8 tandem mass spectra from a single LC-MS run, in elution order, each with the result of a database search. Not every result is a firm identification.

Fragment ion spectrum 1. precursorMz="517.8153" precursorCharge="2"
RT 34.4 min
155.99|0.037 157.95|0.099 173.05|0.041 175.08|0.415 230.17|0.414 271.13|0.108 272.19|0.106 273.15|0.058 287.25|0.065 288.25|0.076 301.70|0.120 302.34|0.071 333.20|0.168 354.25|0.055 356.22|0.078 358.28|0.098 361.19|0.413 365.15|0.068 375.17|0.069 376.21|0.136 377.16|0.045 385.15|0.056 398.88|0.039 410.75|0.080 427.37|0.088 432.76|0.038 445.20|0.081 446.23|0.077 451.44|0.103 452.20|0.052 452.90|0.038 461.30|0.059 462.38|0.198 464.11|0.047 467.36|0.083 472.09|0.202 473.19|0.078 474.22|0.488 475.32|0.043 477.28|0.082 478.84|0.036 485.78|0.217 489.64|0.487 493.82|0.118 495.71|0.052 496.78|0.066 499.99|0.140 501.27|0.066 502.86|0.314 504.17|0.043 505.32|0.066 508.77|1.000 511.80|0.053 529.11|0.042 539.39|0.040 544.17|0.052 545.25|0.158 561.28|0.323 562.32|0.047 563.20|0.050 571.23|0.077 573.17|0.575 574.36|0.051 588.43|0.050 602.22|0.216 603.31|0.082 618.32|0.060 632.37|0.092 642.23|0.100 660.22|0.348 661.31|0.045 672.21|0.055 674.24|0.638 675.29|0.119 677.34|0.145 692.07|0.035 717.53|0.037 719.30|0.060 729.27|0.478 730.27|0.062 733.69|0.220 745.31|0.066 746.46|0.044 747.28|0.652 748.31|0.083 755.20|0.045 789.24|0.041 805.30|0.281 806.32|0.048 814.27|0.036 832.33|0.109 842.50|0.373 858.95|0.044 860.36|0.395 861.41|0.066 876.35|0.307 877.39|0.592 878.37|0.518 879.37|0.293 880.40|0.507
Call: [+229.1629]-MLVSSLR
Conf.: confident, 99%
Calculated mass: 1033.6157 Da | Precursor error: +0.3 ppm | Intensity explained: 46% | Residues the ladder does not order: none
Matched peaks: y1 +R (175.08) | y2 +L (288.25) | y3 +S (375.17) | y4 +S (462.38) | y5 +V (561.28) | y6 +L (674.24) | b1 +[+229.1629]-M (361.19) | b2 +L (474.22) | b3 +V (573.17) | b4 +S (660.22) | b5 +S (747.28) | b6 +L (860.36) | y1-NH3 (157.95) | y2-NH3 (271.13) | y4-NH3 (445.20) | y5-NH3 (544.17) | b4-H2O (642.23) | b5-H2O (729.27) | a1 (333.20) | a3 (545.25) | precursor-H2O^2 (508.77) | b2 isotope (475.32) | y5 isotope (562.32) | b3 isotope (574.36) | b4 isotope (661.31) | y6 isotope (675.29) | b5-H2O isotope (730.27) | b5 isotope (748.31) | b6 isotope (861.41)

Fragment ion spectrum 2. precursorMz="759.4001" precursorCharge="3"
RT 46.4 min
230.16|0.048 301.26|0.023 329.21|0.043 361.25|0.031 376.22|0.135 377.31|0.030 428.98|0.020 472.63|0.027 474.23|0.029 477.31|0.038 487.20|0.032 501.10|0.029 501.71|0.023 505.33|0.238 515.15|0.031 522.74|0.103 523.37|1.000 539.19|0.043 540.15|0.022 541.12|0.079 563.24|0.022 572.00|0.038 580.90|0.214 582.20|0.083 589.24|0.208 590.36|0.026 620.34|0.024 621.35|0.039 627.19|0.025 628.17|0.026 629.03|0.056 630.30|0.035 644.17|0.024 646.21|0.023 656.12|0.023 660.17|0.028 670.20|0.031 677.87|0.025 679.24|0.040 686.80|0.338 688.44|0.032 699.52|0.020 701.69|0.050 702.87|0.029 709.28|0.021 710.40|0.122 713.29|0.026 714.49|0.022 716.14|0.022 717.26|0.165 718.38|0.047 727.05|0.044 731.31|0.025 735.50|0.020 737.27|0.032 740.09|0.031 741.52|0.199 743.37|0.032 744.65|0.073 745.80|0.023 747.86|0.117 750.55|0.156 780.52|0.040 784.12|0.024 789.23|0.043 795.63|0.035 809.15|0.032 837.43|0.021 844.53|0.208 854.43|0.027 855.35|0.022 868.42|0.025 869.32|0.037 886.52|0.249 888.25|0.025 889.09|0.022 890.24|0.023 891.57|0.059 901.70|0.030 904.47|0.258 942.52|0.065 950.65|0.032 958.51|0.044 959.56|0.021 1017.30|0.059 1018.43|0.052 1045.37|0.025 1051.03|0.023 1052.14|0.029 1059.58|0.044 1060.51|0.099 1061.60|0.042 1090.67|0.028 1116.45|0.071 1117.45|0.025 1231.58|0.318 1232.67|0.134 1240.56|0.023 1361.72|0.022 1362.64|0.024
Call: [+229.1629]-MLDAEDIVN[+0.9840]TARPDEK[+229.1629]
Conf.: confident, 99%
Calculated mass: 2275.1772 Da | Precursor error: +0.6 ppm | Intensity explained: 56% | Residues the ladder does not order: T10-R12
Matched peaks: y1 +K[+229.1629] (376.22) | y2 +E (505.33) | y3 +D (620.34) | y4 +P (717.26) | y7^2 +TAR (523.37) | y8^2 +N[+0.9840] (580.90) | y9^2 +V (630.30) | y10^2 +I (686.80) | y13^2 +AED (844.53) | y15^2 +LD (958.51) | b1 +[+229.1629]-M (361.25) | b2 +L (474.23) | b3 +D (589.24) | b4 +A (660.17) | b5 +E (789.23) | b6 +D (904.47) | b8 +IV (1116.45) | b9 +N[+0.9840] (1231.58) | b14^2 (886.52) | y1 isotope (377.31) | b3 isotope (590.36) | y4 isotope (718.38) | b8 isotope (1117.45) | b9 isotope (1232.67)

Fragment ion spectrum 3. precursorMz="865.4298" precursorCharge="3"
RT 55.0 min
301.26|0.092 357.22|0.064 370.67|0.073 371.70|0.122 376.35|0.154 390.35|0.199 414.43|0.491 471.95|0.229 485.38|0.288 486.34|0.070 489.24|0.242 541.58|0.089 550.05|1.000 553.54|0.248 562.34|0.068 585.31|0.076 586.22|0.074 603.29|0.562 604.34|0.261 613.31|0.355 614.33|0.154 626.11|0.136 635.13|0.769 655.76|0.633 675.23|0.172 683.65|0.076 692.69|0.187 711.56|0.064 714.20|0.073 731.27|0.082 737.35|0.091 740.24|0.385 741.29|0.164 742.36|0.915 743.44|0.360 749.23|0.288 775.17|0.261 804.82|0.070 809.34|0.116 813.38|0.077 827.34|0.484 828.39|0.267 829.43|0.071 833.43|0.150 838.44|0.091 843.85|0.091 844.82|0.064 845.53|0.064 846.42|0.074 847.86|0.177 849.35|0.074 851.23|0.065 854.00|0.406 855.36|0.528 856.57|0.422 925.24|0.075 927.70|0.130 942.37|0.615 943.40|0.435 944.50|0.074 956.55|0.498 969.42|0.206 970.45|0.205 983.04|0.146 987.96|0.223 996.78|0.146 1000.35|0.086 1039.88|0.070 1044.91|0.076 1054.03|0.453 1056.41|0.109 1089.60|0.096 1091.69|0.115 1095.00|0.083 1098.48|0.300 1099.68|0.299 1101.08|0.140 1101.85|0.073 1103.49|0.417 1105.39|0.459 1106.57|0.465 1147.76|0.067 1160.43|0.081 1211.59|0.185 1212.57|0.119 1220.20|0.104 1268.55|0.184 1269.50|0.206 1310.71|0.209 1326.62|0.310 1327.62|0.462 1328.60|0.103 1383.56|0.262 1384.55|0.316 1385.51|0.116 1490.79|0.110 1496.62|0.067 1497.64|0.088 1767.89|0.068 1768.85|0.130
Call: [+229.1629]-AIAQELNELDYYDSHNVNTR
Conf.: confident, 99%
Calculated mass: 2593.2611 Da | Precursor error: +2.5 ppm | Intensity explained: 49% | Residues the ladder does not order: I2-Q4, T19-R20
Matched peaks: y4 (489.24) | y5 +N (603.29) | y6 +H (740.24) | y6^2 (370.67) | y7 +S (827.34) | y8 +D (942.37) | y8^2 (471.95) | y9 +Y (1105.39) | y10 +Y (1268.55) | y10^2 (635.13) | y11 +D (1383.56) | y11^2 (692.69) | y12 +L (1496.62) | y12^2 (749.23) | y13^2 +E (813.38) | y19^2 (1147.76) | b1 +[+229.1629]-A (301.26) | b4 +IAQ (613.31) | b5 +E (742.36) | b6 +L (855.36) | b7 +N (969.42) | b8 +E (1098.48) | b9 +L (1211.59) | b10 +D (1326.62) | b13 +YYD (1767.89) | b15^2 +SH (996.78) | b17^2 +NV (1103.49) | b18^2 +N (1160.43) | y7-H2O (809.34) | y8-NH3 (925.24) | b6-NH3 (838.44) | b3 or b7^2 (485.38) | y5 isotope (604.34) | b4 isotope (614.33) | y6 isotope (741.29) | b5 isotope (743.44) | y7 isotope (828.39) | y8 isotope (943.40) | b9 isotope (1212.57)

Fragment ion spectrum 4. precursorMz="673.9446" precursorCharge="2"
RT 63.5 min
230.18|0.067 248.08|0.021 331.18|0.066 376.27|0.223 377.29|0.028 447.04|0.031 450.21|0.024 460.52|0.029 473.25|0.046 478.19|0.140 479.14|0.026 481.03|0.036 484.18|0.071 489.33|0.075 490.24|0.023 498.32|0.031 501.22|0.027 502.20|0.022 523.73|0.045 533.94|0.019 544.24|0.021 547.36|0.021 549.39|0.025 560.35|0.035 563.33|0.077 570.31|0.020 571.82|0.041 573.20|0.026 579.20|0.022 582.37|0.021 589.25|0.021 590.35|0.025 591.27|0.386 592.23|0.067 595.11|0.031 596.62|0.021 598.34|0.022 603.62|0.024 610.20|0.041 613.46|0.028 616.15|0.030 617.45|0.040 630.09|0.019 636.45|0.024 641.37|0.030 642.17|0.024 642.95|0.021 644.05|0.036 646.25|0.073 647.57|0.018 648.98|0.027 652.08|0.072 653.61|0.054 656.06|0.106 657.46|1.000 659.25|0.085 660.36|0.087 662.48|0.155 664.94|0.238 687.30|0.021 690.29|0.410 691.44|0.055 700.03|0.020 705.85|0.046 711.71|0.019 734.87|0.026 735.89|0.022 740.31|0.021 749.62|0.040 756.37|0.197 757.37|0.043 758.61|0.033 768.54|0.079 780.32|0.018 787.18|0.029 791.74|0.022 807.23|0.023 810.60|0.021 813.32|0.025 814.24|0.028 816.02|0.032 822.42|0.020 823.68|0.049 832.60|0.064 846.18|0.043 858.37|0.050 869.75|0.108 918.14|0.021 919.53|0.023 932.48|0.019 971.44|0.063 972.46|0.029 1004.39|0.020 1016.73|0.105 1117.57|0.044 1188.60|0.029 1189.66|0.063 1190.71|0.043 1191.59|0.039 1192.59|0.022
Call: [+229.1629]-TFIVPAIK[+229.1629]
Conf.: confident, 99%
Calculated mass: 1345.8739 Da | Precursor error: +0.6 ppm | Intensity explained: 58% | Residues the ladder does not order: none
Matched peaks: y1 +K[+229.1629] (376.27) | y2 +I (489.33) | y3 +A (560.35) | y4 +P (657.46) | y5 +V (756.37) | y6 +I (869.75) | y7 +F (1016.73) | b1 +[+229.1629]-T (331.18) | b2 +F (478.19) | b3 +I (591.27) | b4 +V (690.29) | b6 +PA (858.37) | b7 +I (971.44) | a2 (450.21) | a3 (563.33) | a4 (662.48) | precursor-H2O^2 (664.94) | y1 isotope (377.29) | b2 isotope (479.14) | y2 isotope (490.24) | b3 isotope (592.23) | b4 isotope (691.44) | y5 isotope (757.37) | b7 isotope (972.46)

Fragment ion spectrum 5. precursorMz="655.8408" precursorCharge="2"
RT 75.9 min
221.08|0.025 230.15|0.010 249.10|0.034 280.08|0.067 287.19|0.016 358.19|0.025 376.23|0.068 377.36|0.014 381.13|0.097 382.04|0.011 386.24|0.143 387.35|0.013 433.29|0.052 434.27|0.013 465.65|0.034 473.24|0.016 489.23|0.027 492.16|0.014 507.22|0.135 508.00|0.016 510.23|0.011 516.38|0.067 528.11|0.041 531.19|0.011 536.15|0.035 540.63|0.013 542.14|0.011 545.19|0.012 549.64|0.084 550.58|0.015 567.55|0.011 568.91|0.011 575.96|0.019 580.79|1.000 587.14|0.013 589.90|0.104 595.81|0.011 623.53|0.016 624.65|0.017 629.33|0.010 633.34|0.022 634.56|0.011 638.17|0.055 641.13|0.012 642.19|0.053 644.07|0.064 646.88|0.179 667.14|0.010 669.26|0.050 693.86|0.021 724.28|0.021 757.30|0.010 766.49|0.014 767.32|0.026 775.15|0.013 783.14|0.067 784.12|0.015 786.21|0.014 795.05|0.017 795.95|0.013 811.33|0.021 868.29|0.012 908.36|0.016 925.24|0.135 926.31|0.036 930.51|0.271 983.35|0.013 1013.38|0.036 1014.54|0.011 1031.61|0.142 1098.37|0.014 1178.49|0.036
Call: [+229.1629]-GVPWNFTFN
Conf.: confident, 99%
Calculated mass: 1309.6658 Da | Precursor error: +0.9 ppm | Intensity explained: 36% | Residues the ladder does not order: G1-V2, P3-W4
Matched peaks: y2 +FN (280.08) | y3 +T (381.13) | y4 +F (528.11) | y5 +N (642.19) | y7 +PW (925.24) | b2 +[+229.1629]-GV (386.24) | b4 +PW (669.26) | b6 +NF (930.51) | b7 +T (1031.61) | b8 +F (1178.49) | y6-NH3 (811.33) | b7-H2O (1013.38) | a2 (358.19) | precursor-H2O^2 (646.88) | y3 isotope (382.04) | b2 isotope (387.35) | y7 isotope (926.31) | b7-H2O isotope (1014.54)

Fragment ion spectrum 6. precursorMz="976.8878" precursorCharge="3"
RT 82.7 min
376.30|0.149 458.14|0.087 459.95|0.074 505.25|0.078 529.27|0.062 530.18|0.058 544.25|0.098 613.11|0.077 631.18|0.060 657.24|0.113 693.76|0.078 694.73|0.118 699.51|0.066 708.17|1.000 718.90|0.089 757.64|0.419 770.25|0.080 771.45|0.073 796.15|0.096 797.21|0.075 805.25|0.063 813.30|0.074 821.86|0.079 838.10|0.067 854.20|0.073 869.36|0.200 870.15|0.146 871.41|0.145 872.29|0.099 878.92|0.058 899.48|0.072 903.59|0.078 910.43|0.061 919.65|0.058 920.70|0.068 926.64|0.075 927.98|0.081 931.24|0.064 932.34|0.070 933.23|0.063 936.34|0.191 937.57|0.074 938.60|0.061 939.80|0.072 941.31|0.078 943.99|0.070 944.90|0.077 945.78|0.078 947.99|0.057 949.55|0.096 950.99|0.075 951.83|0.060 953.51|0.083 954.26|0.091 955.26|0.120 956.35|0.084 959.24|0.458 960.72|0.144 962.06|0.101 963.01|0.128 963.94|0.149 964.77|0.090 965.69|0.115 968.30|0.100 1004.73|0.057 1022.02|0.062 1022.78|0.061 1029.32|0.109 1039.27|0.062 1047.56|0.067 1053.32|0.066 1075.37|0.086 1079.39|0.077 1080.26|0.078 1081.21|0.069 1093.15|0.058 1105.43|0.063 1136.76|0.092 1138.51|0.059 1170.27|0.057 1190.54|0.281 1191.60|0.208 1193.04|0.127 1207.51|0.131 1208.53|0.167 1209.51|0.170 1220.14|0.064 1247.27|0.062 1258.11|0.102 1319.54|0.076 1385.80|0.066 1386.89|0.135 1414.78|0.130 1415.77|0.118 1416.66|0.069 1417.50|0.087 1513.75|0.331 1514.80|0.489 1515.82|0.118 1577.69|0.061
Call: [+229.1629]-NTVLLTWK[+229.1629]PPEPAPETPFIYR isolated at M+1
Conf.: confident, 99%
Calculated mass: 2926.6362 Da | Intensity explained: 35% | Residues the ladder does not order: N1-V3, P12-A13, P14-R21
Matched peaks: y10 (1190.54) | y11 +E (1319.54) | y13 +PP (1513.75) | y13^2 (757.64) | y14^2 +K[+229.1629] (936.34) | y15^2 +W (1029.32) | y18^2 +LLT (1193.04) | b3 +[+229.1629]-NTV (544.25) | b4 +L (657.24) | b5 +L (770.25) | b6 +T (871.41) | b8 +WK[+229.1629] (1414.78) | b8^2 (708.17) | b11^2 +PPE (869.36) | b13^2 +PA (953.51) | a8 (1386.89) | b10-H2O^2 or y6 (796.15) | b6 isotope (872.29) | y10 isotope (1191.60) | b8 isotope (1415.77)

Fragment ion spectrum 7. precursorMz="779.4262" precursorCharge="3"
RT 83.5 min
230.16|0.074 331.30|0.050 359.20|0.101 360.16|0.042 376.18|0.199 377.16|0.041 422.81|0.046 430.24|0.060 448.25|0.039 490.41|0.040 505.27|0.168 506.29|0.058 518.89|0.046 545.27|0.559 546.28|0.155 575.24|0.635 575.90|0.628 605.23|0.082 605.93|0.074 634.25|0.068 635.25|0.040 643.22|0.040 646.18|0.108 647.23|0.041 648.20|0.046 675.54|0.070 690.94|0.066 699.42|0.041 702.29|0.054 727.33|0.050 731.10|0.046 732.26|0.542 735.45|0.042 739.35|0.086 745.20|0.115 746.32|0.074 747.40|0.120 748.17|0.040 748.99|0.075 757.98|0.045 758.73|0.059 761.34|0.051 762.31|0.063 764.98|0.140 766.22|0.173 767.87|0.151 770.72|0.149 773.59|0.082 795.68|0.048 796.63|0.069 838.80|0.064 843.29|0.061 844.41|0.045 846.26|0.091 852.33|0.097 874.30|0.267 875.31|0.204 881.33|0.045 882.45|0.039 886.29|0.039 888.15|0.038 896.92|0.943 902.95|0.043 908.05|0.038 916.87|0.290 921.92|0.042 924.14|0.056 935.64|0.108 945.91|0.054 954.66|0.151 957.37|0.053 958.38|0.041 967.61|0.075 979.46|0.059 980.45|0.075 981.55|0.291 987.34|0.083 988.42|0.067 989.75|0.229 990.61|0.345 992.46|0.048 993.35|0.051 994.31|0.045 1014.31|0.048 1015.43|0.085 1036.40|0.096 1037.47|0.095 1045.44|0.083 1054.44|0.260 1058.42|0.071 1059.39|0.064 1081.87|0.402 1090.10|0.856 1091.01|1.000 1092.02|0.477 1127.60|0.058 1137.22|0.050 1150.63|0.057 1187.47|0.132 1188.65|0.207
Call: unknown

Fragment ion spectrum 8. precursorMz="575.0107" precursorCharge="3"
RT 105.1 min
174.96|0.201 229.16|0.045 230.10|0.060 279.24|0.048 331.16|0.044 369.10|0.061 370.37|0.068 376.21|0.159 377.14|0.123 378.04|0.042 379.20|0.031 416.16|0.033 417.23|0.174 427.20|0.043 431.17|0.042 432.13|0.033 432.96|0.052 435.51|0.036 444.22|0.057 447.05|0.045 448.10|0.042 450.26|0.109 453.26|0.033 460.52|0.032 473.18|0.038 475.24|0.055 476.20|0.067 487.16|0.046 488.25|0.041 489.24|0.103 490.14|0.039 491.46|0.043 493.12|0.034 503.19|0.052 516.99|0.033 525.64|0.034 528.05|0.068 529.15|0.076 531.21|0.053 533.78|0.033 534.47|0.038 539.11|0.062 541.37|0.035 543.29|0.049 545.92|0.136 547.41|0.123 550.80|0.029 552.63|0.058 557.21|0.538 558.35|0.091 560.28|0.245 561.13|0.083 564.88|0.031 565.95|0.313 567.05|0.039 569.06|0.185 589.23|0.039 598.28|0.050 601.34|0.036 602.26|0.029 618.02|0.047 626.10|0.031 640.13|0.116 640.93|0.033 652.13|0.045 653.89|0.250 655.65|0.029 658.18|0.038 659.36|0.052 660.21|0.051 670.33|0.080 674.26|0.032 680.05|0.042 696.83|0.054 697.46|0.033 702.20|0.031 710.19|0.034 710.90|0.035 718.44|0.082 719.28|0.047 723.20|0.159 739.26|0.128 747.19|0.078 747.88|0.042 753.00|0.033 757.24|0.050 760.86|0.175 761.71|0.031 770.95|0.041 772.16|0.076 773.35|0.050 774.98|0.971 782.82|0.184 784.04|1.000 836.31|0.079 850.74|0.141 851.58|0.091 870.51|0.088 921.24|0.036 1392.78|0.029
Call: [+229.1629]-TLLLSLLATEIER plus a sodium ion in place of a proton (+21.982 Da), site not determined
Conf.: probable, 90%
Matched peaks: y1 +R (174.96) | y3 +IE (417.23) | y11^2 (640.13) | y12 +L (1392.78) | y12^2 (696.83) | b1 +[+229.1629]-T (331.16) | b2 +L (444.22) | b3 +L (557.21) | b4 +L (670.33) | b6 +SL (870.51) | b10^2 (653.89) | b12^2 +IE (774.98) | y6-NH3 (723.20) | b5-H2O (739.26) | a2 (416.16) | precursor-H2O^3 (569.06) | b3 isotope (558.35)

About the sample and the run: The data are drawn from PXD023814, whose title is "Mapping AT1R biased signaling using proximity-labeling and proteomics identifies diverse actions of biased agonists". Material from Homo sapiens was analysed. Proteolysis was carried out with trypsin. The spectra were recorded with CID fragmentation. Fragment tolerance: 0.5 m/z.